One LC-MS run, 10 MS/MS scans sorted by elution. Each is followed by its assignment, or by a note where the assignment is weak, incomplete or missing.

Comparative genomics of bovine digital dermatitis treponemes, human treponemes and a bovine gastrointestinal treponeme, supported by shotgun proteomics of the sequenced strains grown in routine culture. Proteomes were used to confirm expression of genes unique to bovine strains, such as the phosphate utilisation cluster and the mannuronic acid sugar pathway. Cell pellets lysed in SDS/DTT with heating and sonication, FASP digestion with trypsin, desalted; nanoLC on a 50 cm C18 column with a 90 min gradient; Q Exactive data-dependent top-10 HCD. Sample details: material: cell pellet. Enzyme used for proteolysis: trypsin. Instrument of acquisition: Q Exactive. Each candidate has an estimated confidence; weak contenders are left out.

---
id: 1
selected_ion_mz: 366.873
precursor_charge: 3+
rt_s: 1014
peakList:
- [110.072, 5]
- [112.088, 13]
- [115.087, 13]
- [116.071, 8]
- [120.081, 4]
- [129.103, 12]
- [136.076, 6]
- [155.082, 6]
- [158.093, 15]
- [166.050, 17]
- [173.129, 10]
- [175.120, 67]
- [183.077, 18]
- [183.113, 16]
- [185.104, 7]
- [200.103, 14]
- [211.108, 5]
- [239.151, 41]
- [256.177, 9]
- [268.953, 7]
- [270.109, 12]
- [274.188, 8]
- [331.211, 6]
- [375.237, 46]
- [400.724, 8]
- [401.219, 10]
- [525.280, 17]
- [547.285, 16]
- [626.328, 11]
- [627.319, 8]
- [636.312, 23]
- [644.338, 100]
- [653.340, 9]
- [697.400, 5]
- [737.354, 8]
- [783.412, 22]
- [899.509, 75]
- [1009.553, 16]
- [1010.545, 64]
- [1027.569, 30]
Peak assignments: 175.12: y1+, 274.19: y2+, 375.24: y3+, 547.29: y5+, 644.34: y6+, 400.72: y7++, 899.51: y8+, 1027.57: y9+, 200.10: b2+, 158.09: y1-NH3+, 256.18: y2-H2O+, 626.33: y6-H2O+, 783.41: y7-NH3+, 1009.55: y9-H2O+, 1010.55: y9-NH3+, 183.08: b2-NH3+, 155.08: internal PG, 270.11: internal PGD, 112.09: imm. R-NH3
Putative peptide: AQVRPGDTVR
How sure: confident
Not ruled out: nothing close
Monoisotopic mass: 1097.5942 Da
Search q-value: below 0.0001

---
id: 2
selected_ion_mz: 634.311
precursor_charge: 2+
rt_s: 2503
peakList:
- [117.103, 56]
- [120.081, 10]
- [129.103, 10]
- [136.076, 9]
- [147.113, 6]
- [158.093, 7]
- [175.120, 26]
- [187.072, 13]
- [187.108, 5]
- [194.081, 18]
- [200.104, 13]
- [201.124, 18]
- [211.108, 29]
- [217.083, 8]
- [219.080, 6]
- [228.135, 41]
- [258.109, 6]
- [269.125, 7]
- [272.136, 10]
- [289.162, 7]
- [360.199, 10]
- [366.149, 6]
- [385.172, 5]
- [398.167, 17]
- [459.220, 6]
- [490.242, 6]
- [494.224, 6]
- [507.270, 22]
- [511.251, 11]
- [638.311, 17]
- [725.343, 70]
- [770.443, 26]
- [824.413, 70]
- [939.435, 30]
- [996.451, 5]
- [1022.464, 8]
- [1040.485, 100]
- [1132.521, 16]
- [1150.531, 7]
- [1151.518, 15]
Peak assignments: 175.12: y1+, 289.16: y2+, 360.20: y3+, 507.27: y4+, 638.31: y5+, 725.34: y6+, 824.41: y7+, 939.44: y8+, 1040.49: y9+, 228.14: b2+, 158.09: y1-NH3+, 272.14: y2-NH3+, 490.24: y4-NH3+, 1150.53: y10-H2O+, 1151.52: y10-NH3+, 211.11: b2-NH3+, 187.11: internal VS, 217.08: internal TD, 219.08: internal SM, 366.15: internal SMF, 120.08: imm. F
Putative peptide: VQTDVSMFANR
How sure: confident
Not ruled out: nothing close
Monoisotopic mass: 1266.6027 Da
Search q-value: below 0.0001

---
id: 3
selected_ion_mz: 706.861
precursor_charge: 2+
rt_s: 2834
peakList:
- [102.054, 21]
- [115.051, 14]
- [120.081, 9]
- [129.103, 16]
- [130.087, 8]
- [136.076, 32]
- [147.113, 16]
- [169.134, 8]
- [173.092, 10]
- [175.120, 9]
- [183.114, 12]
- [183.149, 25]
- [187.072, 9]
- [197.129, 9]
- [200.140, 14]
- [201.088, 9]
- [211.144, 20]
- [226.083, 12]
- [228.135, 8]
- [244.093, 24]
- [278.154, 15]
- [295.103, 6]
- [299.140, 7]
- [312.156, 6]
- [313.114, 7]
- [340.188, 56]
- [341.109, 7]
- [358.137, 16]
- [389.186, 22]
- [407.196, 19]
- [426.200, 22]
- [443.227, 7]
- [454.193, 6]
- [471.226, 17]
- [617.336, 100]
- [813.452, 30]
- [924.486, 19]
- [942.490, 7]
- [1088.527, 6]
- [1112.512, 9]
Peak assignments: 147.11: y1+, 278.15: y2+, 407.20: y3+, 617.34: y5+, 813.45: y7+, 942.49: y8+, 115.05: b2+, 244.09: b3+, 358.14: b4+, 471.23: b5+, 129.10: y1-H2O+, 130.09: y1-NH3+, 389.19: y3-H2O+, 924.49: y8-H2O+, 226.08: b3-H2O+, 341.11: b4-NH3+, 454.19: b5-NH3+, 443.23: a5+, 169.13: internal PV-CO, 183.15: internal PI-CO, 187.07: internal GE, 197.13: internal PV, 200.14: internal NI-CO, 211.14: internal PI, 228.14: internal NI, 340.19: internal IEP, 102.05: imm. E
Putative peptide: GGENIEPVPIEMK
How sure: confident
Not ruled out: nothing close
Monoisotopic mass: 1411.7017 Da
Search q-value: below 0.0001

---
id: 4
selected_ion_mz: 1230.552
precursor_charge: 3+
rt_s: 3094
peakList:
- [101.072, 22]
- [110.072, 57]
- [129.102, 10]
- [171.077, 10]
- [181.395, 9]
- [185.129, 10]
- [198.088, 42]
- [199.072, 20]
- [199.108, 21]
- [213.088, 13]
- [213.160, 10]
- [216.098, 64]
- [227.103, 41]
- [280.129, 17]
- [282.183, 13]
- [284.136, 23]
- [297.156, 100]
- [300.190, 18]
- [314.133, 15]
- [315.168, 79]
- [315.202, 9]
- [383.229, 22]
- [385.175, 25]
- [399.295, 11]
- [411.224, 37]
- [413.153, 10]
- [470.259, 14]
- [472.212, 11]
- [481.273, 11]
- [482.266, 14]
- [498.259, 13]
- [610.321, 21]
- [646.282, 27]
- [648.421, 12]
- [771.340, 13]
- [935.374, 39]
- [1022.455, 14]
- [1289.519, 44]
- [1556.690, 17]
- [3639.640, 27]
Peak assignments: 284.14: y2+, 472.21: y4+, 280.13: y5++, 646.28: y6+, 935.37: y9+, 1289.52: y13+, 216.10: b2+, 315.17: b3+, 198.09: b2-H2O+, 199.07: b2-NH3+, 297.16: b3-H2O+, 411.22: b4-NH3+, 481.27: b5-H2O+, 482.27: b5-NH3+, 610.32: b6-H2O+, 101.07: a1+, 185.13: internal LA, 199.11: internal EP-CO, 213.09: internal PD, 213.16: internal VL, 227.10: internal EP, 282.18: internal SVL-H2O, 300.19: internal SVL, 314.13: internal PES, 385.18: internal PESA, 498.26: internal PESAL, 110.07: imm. H
Putative peptide: QSVLAEPESALSGEPDMSVETDKPAADSSDSSTSHQ
How sure: tentative
Not ruled out: nothing close

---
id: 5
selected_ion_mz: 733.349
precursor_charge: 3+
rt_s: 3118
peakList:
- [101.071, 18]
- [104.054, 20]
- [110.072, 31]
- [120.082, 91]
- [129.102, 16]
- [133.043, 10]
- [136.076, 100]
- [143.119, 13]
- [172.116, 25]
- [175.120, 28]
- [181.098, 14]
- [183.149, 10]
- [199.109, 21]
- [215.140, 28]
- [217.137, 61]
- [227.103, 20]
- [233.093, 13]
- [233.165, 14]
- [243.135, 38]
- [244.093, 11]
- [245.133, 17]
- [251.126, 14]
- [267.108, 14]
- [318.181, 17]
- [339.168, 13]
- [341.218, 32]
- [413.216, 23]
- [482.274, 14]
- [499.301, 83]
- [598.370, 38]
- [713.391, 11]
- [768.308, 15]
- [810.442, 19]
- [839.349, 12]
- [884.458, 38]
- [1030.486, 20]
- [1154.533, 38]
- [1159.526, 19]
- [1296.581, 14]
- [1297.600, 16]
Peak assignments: 175.12: y1+, 499.30: y4+, 598.37: y5+, 713.39: y6+, 884.46: y8+, 245.13: b2+, 482.27: y4-NH3+, 217.14: a2+, 244.09: internal QD, 101.07: imm. Q, 104.05: imm. M, 136.08: imm. Y
Putative peptide: MIYDYSVQDAQGNDVPLNR
How sure: fairly confident
Not ruled out: nothing close
Monoisotopic mass: 2197.0110 Da
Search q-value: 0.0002

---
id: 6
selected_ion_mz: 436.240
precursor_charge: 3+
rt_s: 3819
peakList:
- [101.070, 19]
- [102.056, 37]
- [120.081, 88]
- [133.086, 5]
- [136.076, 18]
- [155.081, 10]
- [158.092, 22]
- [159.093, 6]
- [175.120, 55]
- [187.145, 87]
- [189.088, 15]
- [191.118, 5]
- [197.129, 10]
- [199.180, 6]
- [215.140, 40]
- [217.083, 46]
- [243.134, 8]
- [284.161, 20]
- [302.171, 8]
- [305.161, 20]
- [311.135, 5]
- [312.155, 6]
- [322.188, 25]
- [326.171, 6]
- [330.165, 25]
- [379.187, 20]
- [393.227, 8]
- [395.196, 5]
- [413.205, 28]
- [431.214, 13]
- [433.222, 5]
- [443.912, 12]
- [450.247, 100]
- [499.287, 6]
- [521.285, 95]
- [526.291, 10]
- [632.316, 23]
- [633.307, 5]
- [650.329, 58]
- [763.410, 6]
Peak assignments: 175.12: y1+, 322.19: y2+, 393.23: y3+, 450.25: y4+, 521.29: y5+, 650.33: y6+, 763.41: y7+, 215.14: b2+, 302.17: b3+, 431.21: b4+, 158.09: y1-NH3+, 305.16: y2-NH3+, 433.22: y4-NH3+, 632.32: y6-H2O+, 633.31: y6-NH3+, 197.13: b2-H2O+, 284.16: b3-H2O+, 413.21: b4-H2O+, 526.29: b5-H2O+, 187.15: a2+, 189.09: internal SE-CO, 217.08: internal SE, 243.13: internal EL, 312.16: internal LSE-H2O, 330.17: internal LSE, 102.06: imm. E, 120.08: imm. F
Putative peptide: TLSELLEAGAFR
How sure: confident
Not ruled out: nothing close
Monoisotopic mass: 1305.6929 Da
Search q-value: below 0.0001

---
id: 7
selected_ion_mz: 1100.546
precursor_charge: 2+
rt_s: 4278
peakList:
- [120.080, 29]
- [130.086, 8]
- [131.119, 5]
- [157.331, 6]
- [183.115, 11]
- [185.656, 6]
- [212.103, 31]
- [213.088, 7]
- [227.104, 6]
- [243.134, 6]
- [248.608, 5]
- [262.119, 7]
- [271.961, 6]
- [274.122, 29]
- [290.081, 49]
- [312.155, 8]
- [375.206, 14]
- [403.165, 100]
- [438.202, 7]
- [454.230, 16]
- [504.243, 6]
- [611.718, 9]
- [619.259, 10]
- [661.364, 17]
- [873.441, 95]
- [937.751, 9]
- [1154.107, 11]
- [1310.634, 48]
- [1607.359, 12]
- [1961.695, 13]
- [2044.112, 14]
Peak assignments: 661.36: y5+, 873.44: y7+, 1310.63: y11+, 274.12: b2+, 403.17: b3+, 130.09: y1-NH3+, 212.10: internal PN, 213.09: internal PD, 227.10: internal PE, 243.13: internal EL, 262.12: internal FN, 290.08: internal C(+57.02)E, 454.23: internal PDLQ, 504.24: internal ELFN, 120.08: imm. F
Putative peptide: IC(+57.02)ELFNIPNPEPDLQSWK
How sure: fairly confident
Not ruled out: nothing close
Monoisotopic mass: 2199.0670 Da
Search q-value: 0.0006

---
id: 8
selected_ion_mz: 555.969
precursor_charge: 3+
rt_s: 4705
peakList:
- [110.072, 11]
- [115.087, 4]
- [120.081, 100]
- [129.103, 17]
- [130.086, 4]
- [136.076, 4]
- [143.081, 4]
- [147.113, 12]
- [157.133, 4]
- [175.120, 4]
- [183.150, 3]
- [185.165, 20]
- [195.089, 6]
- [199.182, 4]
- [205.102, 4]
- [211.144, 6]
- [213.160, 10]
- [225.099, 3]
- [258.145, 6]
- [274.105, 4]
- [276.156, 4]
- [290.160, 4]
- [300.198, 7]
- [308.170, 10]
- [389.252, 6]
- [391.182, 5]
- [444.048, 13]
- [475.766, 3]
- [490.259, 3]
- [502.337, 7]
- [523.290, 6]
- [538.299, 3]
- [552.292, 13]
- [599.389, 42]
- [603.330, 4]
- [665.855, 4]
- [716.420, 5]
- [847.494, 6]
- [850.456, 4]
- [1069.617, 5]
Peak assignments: 175.12: y1+, 389.25: y3+, 502.34: y4+, 599.39: y5+, 300.20: y5++, 274.11: b3+, 183.15: internal PL-CO, 211.14: internal PL, 120.08: imm. F
Putative peptide: TGDEVFGLTFPLITR
How sure: fairly confident
Not ruled out: nothing close
Monoisotopic mass: 1664.8774 Da
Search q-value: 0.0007

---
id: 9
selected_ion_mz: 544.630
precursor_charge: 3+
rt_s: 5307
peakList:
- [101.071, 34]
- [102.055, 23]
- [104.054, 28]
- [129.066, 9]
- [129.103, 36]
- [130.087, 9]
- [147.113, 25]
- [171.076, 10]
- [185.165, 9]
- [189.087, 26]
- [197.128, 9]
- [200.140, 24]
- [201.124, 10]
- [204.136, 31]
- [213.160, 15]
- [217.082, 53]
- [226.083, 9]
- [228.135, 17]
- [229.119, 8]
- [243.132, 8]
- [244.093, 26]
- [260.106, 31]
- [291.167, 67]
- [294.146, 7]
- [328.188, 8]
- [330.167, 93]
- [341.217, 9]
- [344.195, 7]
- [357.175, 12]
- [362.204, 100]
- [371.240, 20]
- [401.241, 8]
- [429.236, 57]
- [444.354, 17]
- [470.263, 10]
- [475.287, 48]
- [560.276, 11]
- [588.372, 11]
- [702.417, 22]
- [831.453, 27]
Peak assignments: 147.11: y1+, 204.14: y2+, 291.17: y3+, 362.20: y4+, 475.29: y5+, 588.37: y6+, 702.42: y7+, 831.45: y8+, 217.08: b2+, 330.17: b3+, 429.24: b4+, 560.28: b5+, 129.10: y1-H2O+, 130.09: y1-NH3+, 344.20: y4-H2O+, 189.09: a2+, 401.24: a4+, 185.17: internal LV-CO, 200.14: internal NL-CO, 201.12: internal DL-CO, 213.16: internal LV, 226.08: internal EN-H2O, 228.14: internal NL, 229.12: internal DL, 243.13: internal IE, 244.09: internal EN, 260.11: internal MQ, 328.19: internal DLV, 341.22: internal NLI, 357.18: internal IEN, 470.26: internal IENL, 101.07: imm. Q, 102.06: imm. E, 104.05: imm. M
Putative peptide: TDLVMQIENLIASGK
How sure: confident
Not ruled out: nothing close
Monoisotopic mass: 1630.8600 Da
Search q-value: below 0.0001

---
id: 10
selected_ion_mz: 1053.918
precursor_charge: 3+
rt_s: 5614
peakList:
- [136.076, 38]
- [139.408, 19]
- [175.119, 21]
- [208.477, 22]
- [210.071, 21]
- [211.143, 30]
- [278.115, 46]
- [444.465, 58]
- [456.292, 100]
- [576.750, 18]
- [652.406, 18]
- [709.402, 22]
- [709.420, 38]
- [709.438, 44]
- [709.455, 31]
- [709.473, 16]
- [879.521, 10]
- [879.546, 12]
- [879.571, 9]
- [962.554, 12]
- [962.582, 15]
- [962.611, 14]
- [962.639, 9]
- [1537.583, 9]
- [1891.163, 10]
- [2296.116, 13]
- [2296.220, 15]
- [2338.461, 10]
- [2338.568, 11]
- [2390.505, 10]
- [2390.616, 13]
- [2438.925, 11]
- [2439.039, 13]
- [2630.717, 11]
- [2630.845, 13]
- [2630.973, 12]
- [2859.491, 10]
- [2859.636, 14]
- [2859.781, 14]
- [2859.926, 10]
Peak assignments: 175.12: y1+, 456.29: y4+, 652.41: y6+, 709.44: y7+, 879.55: y9+, 278.12: b2+, 962.58: y10-CH4SO+, 136.08: imm. Y
Putative peptide: YNLNPIAEIIGIGQGGVDPLVM(+15.99)GLGPVPAIR
How sure: tentative
Not ruled out: nothing close